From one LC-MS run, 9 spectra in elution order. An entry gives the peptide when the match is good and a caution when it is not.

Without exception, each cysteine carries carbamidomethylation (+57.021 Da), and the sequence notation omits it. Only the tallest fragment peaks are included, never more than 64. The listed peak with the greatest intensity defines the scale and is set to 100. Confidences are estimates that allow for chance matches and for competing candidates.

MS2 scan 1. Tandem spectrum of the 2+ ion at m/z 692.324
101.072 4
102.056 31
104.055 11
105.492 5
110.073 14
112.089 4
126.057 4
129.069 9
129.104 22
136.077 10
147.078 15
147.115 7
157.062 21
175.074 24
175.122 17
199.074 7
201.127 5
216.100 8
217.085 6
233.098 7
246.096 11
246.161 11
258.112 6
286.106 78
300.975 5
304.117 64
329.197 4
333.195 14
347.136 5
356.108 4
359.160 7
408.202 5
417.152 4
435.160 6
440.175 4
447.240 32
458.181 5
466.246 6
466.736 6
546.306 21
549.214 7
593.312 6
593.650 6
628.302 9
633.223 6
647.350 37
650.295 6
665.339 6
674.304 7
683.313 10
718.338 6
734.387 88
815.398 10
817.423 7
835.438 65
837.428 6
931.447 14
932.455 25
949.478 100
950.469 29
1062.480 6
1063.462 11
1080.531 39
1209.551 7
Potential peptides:
* SSEMNTSTVNSAR (confidence 0.99)
Theoretical neutral mass: 1382.6096 Da; Intensity explained: 77%; Protein: Lamin-B1 (LMNB1, P20700); Cleavage: one end was not made by the enzyme; Order not fixed by the main ion series: none
Fragment ions:
101.072 4 n/a
102.056 31 Imm-E
104.055 11 Imm-M
105.492 5 n/a
110.073 14 n/a
112.089 4 Imm-R-NH3
126.057 4 n/a
129.069 9 n/a
129.104 22 n/a
136.077 10 n/a
147.078 15 a2
147.115 7 n/a
157.062 21 b2-H2O
175.074 24 b2
175.122 17 y1
199.074 7 int. SE-H2O
201.127 5 int. TV
216.100 8 int. NT
217.085 6 int. SE
233.098 7 n/a
246.096 11 int. MN
246.161 11 y2
258.112 6 n/a
286.106 78 b3-H2O
300.975 5 n/a
304.117 64 b3
329.197 4 n/a
333.195 14 y3
347.136 5 n/a
356.108 4 n/a
359.160 7 n/a
408.202 5 n/a
417.152 4 b4-H2O
435.160 6 b4
440.175 4 n/a
447.240 32 y4
458.181 5 n/a
466.246 6 y9-H2O++
466.736 6 y9-NH3++
546.306 21 y5
549.214 7 b5
593.312 6 n/a
593.650 6 n/a
628.302 9 n/a
633.223 6 b6-NH3
647.350 37 y6
650.295 6 n/a
665.339 6 n/a
674.304 7 n/a
683.313 10 prec-H2O++
718.338 6 n/a
734.387 88 y7
815.398 10 n/a
817.423 7 y8-H2O
835.438 65 y8
837.428 6 n/a
931.447 14 y9-H2O
932.455 25 y9-NH3
949.478 100 y9
950.469 29 n/a
1062.480 6 n/a
1063.462 11 n/a
1080.531 39 y10
1209.551 7 y11

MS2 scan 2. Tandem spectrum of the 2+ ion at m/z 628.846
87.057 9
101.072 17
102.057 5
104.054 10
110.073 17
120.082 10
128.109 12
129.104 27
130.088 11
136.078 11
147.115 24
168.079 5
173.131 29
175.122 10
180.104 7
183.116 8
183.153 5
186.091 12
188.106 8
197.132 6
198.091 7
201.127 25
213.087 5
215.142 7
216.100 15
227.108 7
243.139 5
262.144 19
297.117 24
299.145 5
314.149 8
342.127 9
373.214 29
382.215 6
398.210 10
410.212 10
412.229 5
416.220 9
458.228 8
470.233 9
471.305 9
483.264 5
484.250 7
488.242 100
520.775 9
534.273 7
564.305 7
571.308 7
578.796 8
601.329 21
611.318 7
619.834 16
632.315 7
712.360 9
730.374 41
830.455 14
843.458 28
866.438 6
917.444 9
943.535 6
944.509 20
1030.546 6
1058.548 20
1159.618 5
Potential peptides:
* QGQLVVMQPEK (confidence 0.99)
Theoretical neutral mass: 1255.6595 Da; Intensity explained: 28%; Protein: Protein disulfide-isomerase A4 (PDIA4, P13667); Cleavage: one end was not made by the enzyme; Order not fixed by the main ion series: Q1-G2, M7-Q8, P9-E10
Fragment ions:
87.057 9 n/a
101.072 17 a1
102.057 5 Imm-E
104.054 10 Imm-M
110.073 17 n/a
120.082 10 n/a
128.109 12 n/a
129.104 27 y1-H2O
130.088 11 y1-NH3
136.078 11 n/a
147.115 24 y1
168.079 5 b2-H2O
173.131 29 n/a
175.122 10 n/a
180.104 7 n/a
183.116 8 n/a
183.153 5 n/a
186.091 12 b2
188.106 8 n/a
197.132 6 n/a
198.091 7 n/a
201.127 25 n/a
213.087 5 n/a
215.142 7 n/a
216.100 15 n/a
227.108 7 n/a
243.139 5 n/a
262.144 19 n/a
297.117 24 b3-NH3
299.145 5 n/a
314.149 8 b3
342.127 9 n/a
373.214 29 y3
382.215 6 n/a
398.210 10 n/a
410.212 10 b4-NH3
412.229 5 n/a
416.220 9 n/a
458.228 8 n/a
470.233 9 n/a
471.305 9 n/a
483.264 5 y4-H2O
484.250 7 y4-NH3
488.242 100 n/a
520.775 9 n/a
534.273 7 n/a
564.305 7 n/a
571.308 7 n/a
578.796 8 n/a
601.329 21 n/a
611.318 7 n/a
619.834 16 prec-H2O++
632.315 7 y5
712.360 9 n/a
730.374 41 n/a
830.455 14 y7
843.458 28 n/a
866.438 6 n/a
917.444 9 n/a
943.535 6 y8
944.509 20 n/a
1030.546 6 n/a
1058.548 20 n/a
1159.618 5 n/a

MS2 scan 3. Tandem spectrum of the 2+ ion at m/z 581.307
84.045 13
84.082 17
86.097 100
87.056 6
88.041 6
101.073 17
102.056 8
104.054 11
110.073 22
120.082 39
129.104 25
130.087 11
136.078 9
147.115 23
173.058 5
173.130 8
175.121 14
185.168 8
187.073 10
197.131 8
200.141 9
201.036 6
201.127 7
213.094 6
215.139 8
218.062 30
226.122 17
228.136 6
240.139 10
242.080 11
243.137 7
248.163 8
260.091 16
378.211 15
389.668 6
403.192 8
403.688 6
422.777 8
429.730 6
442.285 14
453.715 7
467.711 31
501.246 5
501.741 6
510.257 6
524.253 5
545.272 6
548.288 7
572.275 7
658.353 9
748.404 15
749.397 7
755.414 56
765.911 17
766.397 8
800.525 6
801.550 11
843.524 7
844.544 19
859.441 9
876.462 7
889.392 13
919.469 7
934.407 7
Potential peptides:
* EGVQSLNWTK (confidence 0.90)
Theoretical neutral mass: 1160.5826 Da; Intensity explained: 33%; Protein: FACT complex subunit SPT16 (SUPT16H, Q9Y5B9); Cleavage: one end was not made by the enzyme; Order not fixed by the main ion series: E1-G2, S5-L6, N7-W8
Fragment ions:
84.045 13 Imm-E-H2O
84.082 17 Imm-K-NH3
86.097 100 Imm-L/I
87.056 6 Imm-N
88.041 6 n/a
101.073 17 Imm-Q
102.056 8 a1
104.054 11 n/a
110.073 22 n/a
120.082 39 n/a
129.104 25 y1-H2O
130.087 11 y1-NH3
136.078 9 n/a
147.115 23 y1
173.058 5 n/a
173.130 8 n/a
175.121 14 n/a
185.168 8 n/a
187.073 10 b2
197.131 8 n/a
200.141 9 n/a
201.036 6 n/a
201.127 7 n/a
213.094 6 n/a
215.139 8 n/a
218.062 30 n/a
226.122 17 n/a
228.136 6 n/a
240.139 10 n/a
242.080 11 n/a
243.137 7 n/a
248.163 8 y2
260.091 16 n/a
378.211 15 n/a
389.668 6 n/a
403.192 8 n/a
403.688 6 n/a
422.777 8 n/a
429.730 6 y7-H2O++
442.285 14 n/a
453.715 7 n/a
467.711 31 n/a
501.246 5 n/a
501.741 6 n/a
510.257 6 n/a
524.253 5 n/a
545.272 6 n/a
548.288 7 y4
572.275 7 n/a
658.353 9 n/a
748.404 15 y6
749.397 7 n/a
755.414 56 n/a
765.911 17 n/a
766.397 8 n/a
800.525 6 n/a
801.550 11 n/a
843.524 7 n/a
844.544 19 n/a
859.441 9 y7-NH3
876.462 7 y7
889.392 13 n/a
919.469 7 n/a
934.407 7 n/a

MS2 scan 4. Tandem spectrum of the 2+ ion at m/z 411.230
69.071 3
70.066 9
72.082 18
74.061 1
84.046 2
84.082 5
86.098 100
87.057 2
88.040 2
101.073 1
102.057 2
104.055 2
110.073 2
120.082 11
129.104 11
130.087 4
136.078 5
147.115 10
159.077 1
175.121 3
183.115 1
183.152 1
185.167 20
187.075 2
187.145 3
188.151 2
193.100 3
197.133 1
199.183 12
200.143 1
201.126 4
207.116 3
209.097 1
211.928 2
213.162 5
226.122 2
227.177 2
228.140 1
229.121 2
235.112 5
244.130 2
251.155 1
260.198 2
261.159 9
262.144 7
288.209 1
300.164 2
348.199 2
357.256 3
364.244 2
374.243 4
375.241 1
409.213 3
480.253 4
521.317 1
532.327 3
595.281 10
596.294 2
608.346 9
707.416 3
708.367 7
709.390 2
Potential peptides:
* ILDAFDK (confidence 0.99)
Theoretical neutral mass: 820.4331 Da; Intensity explained: 57%; Protein: Prosaposin (PSAP, P07602); Cleavage: one end was not made by the enzyme; Order not fixed by the main ion series: none
Fragment ions:
69.071 3 n/a
70.066 9 n/a
72.082 18 n/a
74.061 1 n/a
84.046 2 n/a
84.082 5 Imm-K-NH3
86.098 100 Imm-L/I
87.057 2 n/a
88.040 2 Imm-D
101.073 1 n/a
102.057 2 n/a
104.055 2 n/a
110.073 2 n/a
120.082 11 Imm-F
129.104 11 y1-H2O
130.087 4 y1-NH3
136.078 5 n/a
147.115 10 y1
159.077 1 int. DA-CO
175.121 3 n/a
183.115 1 n/a
183.152 1 n/a
185.167 20 n/a
187.075 2 int. DA
187.145 3 n/a
188.151 2 n/a
193.100 3 n/a
197.133 1 n/a
199.183 12 a2
200.143 1 n/a
201.126 4 int. LD-CO
207.116 3 n/a
209.097 1 n/a
211.928 2 n/a
213.162 5 n/a
226.122 2 n/a
227.177 2 b2
228.140 1 n/a
229.121 2 int. LD
235.112 5 n/a
244.130 2 y2-H2O
251.155 1 n/a
260.198 2 n/a
261.159 9 n/a
262.144 7 y2
288.209 1 n/a
300.164 2 n/a
348.199 2 n/a
357.256 3 n/a
364.244 2 n/a
374.243 4 n/a
375.241 1 n/a
409.213 3 y3
480.253 4 y4
521.317 1 n/a
532.327 3 n/a
595.281 10 y5
596.294 2 n/a
608.346 9 n/a
707.416 3 n/a
708.367 7 y6
709.390 2 n/a

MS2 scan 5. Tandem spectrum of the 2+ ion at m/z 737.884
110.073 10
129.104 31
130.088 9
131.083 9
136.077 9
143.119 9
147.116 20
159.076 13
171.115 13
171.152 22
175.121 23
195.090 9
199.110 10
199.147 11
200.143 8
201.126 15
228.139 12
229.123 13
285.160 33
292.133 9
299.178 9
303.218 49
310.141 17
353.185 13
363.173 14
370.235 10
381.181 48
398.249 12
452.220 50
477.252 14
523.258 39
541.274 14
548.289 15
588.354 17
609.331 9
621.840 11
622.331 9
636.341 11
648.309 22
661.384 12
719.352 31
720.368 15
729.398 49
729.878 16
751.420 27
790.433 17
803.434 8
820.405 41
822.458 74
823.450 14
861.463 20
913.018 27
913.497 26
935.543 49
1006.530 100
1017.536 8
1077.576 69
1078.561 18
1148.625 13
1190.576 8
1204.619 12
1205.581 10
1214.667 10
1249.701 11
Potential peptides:
* AVNLAWTAGNSNTR (confidence 0.90)
Theoretical neutral mass: 1473.7324 Da; Intensity explained: 15%; Protein: Non-selective voltage-gated ion channel VDAC1 (VDAC1, P21796); Cleavage: one end was not made by the enzyme; Order not fixed by the main ion series: A1-V2, A5-W6, G9-N10, S11-T13
Fragment ions:
110.073 10 n/a
129.104 31 n/a
130.088 9 n/a
131.083 9 n/a
136.077 9 n/a
143.119 9 a2
147.116 20 n/a
159.076 13 n/a
171.115 13 b2
171.152 22 n/a
175.121 23 y1
195.090 9 n/a
199.110 10 n/a
199.147 11 n/a
200.143 8 n/a
201.126 15 n/a
228.139 12 n/a
229.123 13 n/a
285.160 33 b3
292.133 9 n/a
299.178 9 n/a
303.218 49 n/a
310.141 17 n/a
353.185 13 n/a
363.173 14 n/a
370.235 10 n/a
381.181 48 n/a
398.249 12 b4
452.220 50 n/a
477.252 14 y4
523.258 39 n/a
541.274 14 n/a
548.289 15 n/a
588.354 17 n/a
609.331 9 n/a
621.840 11 n/a
622.331 9 n/a
636.341 11 n/a
648.309 22 y6
661.384 12 n/a
719.352 31 y7
720.368 15 n/a
729.398 49 n/a
729.878 16 n/a
751.420 27 n/a
790.433 17 n/a
803.434 8 n/a
820.405 41 y8
822.458 74 n/a
823.450 14 n/a
861.463 20 n/a
913.018 27 n/a
913.497 26 n/a
935.543 49 n/a
1006.530 100 n/a
1017.536 8 n/a
1077.576 69 n/a
1078.561 18 n/a
1148.625 13 n/a
1190.576 8 n/a
1204.619 12 n/a
1205.581 10 n/a
1214.667 10 n/a
1249.701 11 n/a

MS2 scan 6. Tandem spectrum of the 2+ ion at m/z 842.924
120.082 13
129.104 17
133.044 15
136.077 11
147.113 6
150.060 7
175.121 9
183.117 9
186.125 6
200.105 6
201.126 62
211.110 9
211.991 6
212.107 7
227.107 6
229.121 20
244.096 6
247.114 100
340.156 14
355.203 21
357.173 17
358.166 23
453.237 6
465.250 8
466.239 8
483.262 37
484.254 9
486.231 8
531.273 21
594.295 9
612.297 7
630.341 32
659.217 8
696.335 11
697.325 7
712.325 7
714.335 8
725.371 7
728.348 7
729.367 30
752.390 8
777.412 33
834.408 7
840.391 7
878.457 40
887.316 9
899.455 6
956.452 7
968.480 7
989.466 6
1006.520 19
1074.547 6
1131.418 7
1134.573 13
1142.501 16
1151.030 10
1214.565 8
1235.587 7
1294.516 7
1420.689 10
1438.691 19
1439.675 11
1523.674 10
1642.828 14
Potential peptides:
* EVELNELEPEKQPM (confidence 0.99)
Theoretical neutral mass: 1683.8026 Da; Intensity explained: 49%; Protein: Amino acid transporter heavy chain SLC3A2 (SLC3A2, P08195); Cleavage: one end was not made by the enzyme; Order not fixed by the main ion series: E1-V2, N5-E6, L7-E8, P9-Q12
Fragment ions:
120.082 13 n/a
129.104 17 n/a
133.044 15 n/a
136.077 11 n/a
147.113 6 n/a
150.060 7 y1
175.121 9 n/a
183.117 9 n/a
186.125 6 n/a
200.105 6 n/a
201.126 62 a2
211.110 9 b2-H2O
211.991 6 n/a
212.107 7 n/a
227.107 6 int. EP
229.121 20 b2
244.096 6 int. NE
247.114 100 y2
340.156 14 b3-H2O
355.203 21 int. PEK
357.173 17 n/a
358.166 23 b3
453.237 6 b4-H2O
465.250 8 n/a
466.239 8 n/a
483.262 37 int. PEKQ
484.254 9 n/a
486.231 8 y4-NH3
531.273 21 n/a
594.295 9 n/a
612.297 7 n/a
630.341 32 n/a
659.217 8 n/a
696.335 11 b6-H2O
697.325 7 n/a
712.325 7 y6-NH3
714.335 8 b6
725.371 7 n/a
728.348 7 n/a
729.367 30 y6
752.390 8 n/a
777.412 33 n/a
834.408 7 prec-NH3++
840.391 7 y7-H2O
878.457 40 n/a
887.316 9 n/a
899.455 6 n/a
956.452 7 b8
968.480 7 n/a
989.466 6 n/a
1006.520 19 n/a
1074.547 6 n/a
1131.418 7 n/a
1134.573 13 n/a
1142.501 16 n/a
1151.030 10 n/a
1214.565 8 y10
1235.587 7 n/a
1294.516 7 n/a
1420.689 10 b12-H2O
1438.691 19 b12
1439.675 11 y12-NH3
1523.674 10 n/a
1642.828 14 n/a

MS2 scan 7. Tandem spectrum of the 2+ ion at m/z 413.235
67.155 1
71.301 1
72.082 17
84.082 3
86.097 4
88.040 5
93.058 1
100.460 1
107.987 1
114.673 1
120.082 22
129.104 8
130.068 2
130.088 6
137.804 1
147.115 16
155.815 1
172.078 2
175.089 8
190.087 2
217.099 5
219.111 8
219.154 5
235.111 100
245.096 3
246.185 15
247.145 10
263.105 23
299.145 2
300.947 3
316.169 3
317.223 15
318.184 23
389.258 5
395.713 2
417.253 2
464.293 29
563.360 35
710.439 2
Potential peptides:
* DFVFAVK (confidence 0.99)
Theoretical neutral mass: 824.4432 Da; Intensity explained: 86%; Protein: Lysosome-associated membrane glycoprotein 2 (LAMP2, P13473); Cleavage: one end was not made by the enzyme; Order not fixed by the main ion series: none
Fragment ions:
67.155 1 n/a
71.301 1 n/a
72.082 17 Imm-V
84.082 3 Imm-K-NH3
86.097 4 n/a
88.040 5 a1
93.058 1 n/a
100.460 1 n/a
107.987 1 n/a
114.673 1 n/a
120.082 22 Imm-F
129.104 8 y1-H2O
130.068 2 n/a
130.088 6 y1-NH3
137.804 1 n/a
147.115 16 y1
155.815 1 n/a
172.078 2 n/a
175.089 8 n/a
190.087 2 n/a
217.099 5 n/a
219.111 8 n/a
219.154 5 int. FV-CO
235.111 100 a2
245.096 3 b2-H2O
246.185 15 y2
247.145 10 int. FV
263.105 23 b2
299.145 2 n/a
300.947 3 n/a
316.169 3 n/a
317.223 15 y3
318.184 23 int. VFA
389.258 5 n/a
395.713 2 n/a
417.253 2 int. VFAV
464.293 29 y4
563.360 35 y5
710.439 2 y6

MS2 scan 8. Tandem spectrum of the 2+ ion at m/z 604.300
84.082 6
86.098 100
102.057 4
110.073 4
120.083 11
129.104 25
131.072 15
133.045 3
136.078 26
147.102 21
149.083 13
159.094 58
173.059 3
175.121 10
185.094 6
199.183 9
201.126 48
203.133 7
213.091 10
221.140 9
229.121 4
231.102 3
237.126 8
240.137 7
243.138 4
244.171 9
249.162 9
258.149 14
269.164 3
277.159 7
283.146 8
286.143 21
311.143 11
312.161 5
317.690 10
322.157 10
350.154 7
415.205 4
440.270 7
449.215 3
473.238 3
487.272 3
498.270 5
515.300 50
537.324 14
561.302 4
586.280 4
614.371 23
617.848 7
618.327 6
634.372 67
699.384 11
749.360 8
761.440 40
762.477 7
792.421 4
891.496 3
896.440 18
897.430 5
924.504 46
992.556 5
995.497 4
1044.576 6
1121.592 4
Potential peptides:
* DPVFDFGTGPR (confidence 0.50)
Fragment ions:
84.082 6 n/a
86.098 100 n/a
102.057 4 n/a
110.073 4 n/a
120.083 11 Imm-F
129.104 25 n/a
131.072 15 n/a
133.045 3 n/a
136.078 26 n/a
147.102 21 n/a
149.083 13 n/a
159.094 58 n/a
173.059 3 n/a
175.121 10 y1
185.094 6 a2
199.183 9 n/a
201.126 48 n/a
203.133 7 n/a
213.091 10 b2
221.140 9 n/a
229.121 4 n/a
231.102 3 n/a
237.126 8 n/a
240.137 7 n/a
243.138 4 n/a
244.171 9 n/a
249.162 9 n/a
258.149 14 n/a
269.164 3 n/a
277.159 7 n/a
283.146 8 n/a
286.143 21 n/a
311.143 11 n/a
312.161 5 b3
317.690 10 n/a
322.157 10 n/a
350.154 7 n/a
415.205 4 n/a
440.270 7 n/a
449.215 3 n/a
473.238 3 n/a
487.272 3 y5
498.270 5 n/a
515.300 50 n/a
537.324 14 n/a
561.302 4 n/a
586.280 4 n/a
614.371 23 n/a
617.848 7 n/a
618.327 6 n/a
634.372 67 n/a
699.384 11 n/a
749.360 8 y7
761.440 40 n/a
762.477 7 n/a
792.421 4 n/a
891.496 3 n/a
896.440 18 y8
897.430 5 n/a
924.504 46 n/a
992.556 5 n/a
995.497 4 y9
1044.576 6 n/a
1121.592 4 n/a

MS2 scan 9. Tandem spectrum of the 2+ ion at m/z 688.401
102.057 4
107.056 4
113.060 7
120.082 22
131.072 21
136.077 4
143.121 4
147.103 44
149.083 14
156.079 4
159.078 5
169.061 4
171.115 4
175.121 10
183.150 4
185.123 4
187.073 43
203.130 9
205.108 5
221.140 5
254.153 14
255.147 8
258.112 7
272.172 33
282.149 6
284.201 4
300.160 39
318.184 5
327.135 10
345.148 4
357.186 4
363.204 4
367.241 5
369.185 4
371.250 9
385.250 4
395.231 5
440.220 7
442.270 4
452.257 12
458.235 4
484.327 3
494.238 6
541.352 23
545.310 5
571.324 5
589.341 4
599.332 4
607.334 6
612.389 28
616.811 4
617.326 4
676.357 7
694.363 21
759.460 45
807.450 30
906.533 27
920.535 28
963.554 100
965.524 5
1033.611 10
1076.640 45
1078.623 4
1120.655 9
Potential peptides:
* EGILGFFAGLVPR (confidence 0.99)
Theoretical neutral mass: 1374.7660 Da; Intensity explained: 60%; Protein: Mitochondrial carrier homolog 2 (MTCH2, Q9Y6C9); Cleavage: one end was not made by the enzyme; Order not fixed by the main ion series: E1-G2
Fragment ions:
102.057 4 a1
107.056 4 n/a
113.060 7 n/a
120.082 22 Imm-F
131.072 21 n/a
136.077 4 n/a
143.121 4 int. GI-CO
147.103 44 n/a
149.083 14 n/a
156.079 4 n/a
159.078 5 a2
169.061 4 b2-H2O
171.115 4 int. GI
175.121 10 y1
183.150 4 n/a
185.123 4 n/a
187.073 43 b2
203.130 9 n/a
205.108 5 n/a
221.140 5 n/a
254.153 14 n/a
255.147 8 y2-NH3
258.112 7 n/a
272.172 33 y2
282.149 6 b3-H2O
284.201 4 int. GIL
300.160 39 b3
318.184 5 int. LGF
327.135 10 n/a
345.148 4 n/a
357.186 4 n/a
363.204 4 n/a
367.241 5 int. GLVP
369.185 4 n/a
371.250 9 y3
385.250 4 n/a
395.231 5 b4-H2O
440.220 7 n/a
442.270 4 n/a
452.257 12 b5-H2O
458.235 4 n/a
484.327 3 y4
494.238 6 n/a
541.352 23 y5
545.310 5 n/a
571.324 5 n/a
589.341 4 a6
599.332 4 b6-H2O
607.334 6 n/a
612.389 28 y6
616.811 4 n/a
617.326 4 b6
676.357 7 n/a
694.363 21 n/a
759.460 45 y7
807.450 30 n/a
906.533 27 y8
920.535 28 n/a
963.554 100 y9
965.524 5 n/a
1033.611 10 n/a
1076.640 45 y10
1078.623 4 n/a
1120.655 9 n/a

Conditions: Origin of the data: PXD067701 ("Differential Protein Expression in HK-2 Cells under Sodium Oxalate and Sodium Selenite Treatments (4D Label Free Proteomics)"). The biological material was derived from Homo sapiens. The sample: strain: HK-2; material: cells; treatment: sodium oxalate. Digested with trypsin. MS instrument: Q Exactive | fragmentation: HCD.